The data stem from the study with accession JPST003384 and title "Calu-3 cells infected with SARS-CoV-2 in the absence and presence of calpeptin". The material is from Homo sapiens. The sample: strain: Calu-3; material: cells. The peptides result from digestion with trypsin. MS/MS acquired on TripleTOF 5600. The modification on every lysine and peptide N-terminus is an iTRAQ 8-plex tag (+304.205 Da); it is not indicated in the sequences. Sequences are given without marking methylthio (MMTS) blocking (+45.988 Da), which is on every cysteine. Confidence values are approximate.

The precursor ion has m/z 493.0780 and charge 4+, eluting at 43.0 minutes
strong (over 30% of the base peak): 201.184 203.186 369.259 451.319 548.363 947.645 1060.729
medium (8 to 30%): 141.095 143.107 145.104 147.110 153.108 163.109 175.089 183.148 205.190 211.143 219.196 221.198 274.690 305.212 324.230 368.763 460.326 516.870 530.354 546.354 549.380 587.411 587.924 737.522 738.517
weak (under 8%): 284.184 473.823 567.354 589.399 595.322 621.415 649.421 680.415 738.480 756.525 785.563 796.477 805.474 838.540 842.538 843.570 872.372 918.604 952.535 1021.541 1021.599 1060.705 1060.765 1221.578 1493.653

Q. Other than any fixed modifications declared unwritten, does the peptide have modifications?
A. No, there is none to report.

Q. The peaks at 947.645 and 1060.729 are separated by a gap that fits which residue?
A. A gap of 113.084 fits leucine or isoleucine (L/I), residue mass 113.084.

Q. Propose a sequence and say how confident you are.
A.
#1 KPLIIFTPK: 99%

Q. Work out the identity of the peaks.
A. {"internal PL-CO": 183.148, "internal PL": 211.143, "y_2²⁺": 274.690, "cleaved tag": 305.212, "internal PLI": 324.230, "b_1²⁺": 369.259, "y_1": 451.319, "y_2": 548.363, "b_5²⁺": 587.411, "y_3": 649.421, "b_1": 737.522, "y_4": 796.477, "b_3": 947.645, "b_4": 1060.729}

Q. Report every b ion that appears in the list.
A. b1, b3, b4 and b5.

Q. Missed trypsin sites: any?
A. None.

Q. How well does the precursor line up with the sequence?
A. m/z (calc) = 493.0799; error = -3.8 ppm.

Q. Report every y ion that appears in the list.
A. y1, y2, y3 and y4.